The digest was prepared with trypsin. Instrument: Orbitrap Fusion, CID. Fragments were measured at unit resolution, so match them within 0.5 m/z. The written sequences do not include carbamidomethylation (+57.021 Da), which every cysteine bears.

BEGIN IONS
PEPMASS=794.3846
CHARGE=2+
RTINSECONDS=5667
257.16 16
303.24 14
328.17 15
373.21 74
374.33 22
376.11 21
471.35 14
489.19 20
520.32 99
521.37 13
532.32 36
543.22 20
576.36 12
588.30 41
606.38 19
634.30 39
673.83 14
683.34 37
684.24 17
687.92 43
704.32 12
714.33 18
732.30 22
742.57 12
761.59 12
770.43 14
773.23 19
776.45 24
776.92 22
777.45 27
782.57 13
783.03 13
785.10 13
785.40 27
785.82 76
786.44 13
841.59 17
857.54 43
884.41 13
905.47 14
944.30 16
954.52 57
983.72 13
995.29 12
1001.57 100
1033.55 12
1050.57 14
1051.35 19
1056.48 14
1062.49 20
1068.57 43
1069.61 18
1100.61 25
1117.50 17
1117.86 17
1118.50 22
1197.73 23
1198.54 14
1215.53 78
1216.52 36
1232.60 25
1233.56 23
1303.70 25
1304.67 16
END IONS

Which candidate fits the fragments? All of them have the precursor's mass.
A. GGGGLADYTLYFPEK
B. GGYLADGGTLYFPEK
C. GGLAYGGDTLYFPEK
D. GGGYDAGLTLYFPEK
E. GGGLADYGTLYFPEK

GGGLADYGTLYFPEK, choice E.

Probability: 99%
Peak assignments: a4 = 257.16, a5 = 328.17, y3 = 373.21, y3 13C = 374.33, b6 = 471.35, y4 = 520.32, y4 13C = 521.37, b7 = 634.30, y5 = 683.34, y5 13C = 684.24, prec-18^2 = 785.82, b10 = 905.47, y8 = 954.52, b11-18 = 1050.57, b11 = 1068.57, b11 13C = 1069.61, y9 = 1117.50, b12 = 1215.53, b12 13C = 1216.52, y10 = 1232.60, y10 13C = 1233.56, y11 = 1303.70, y11 13C = 1304.67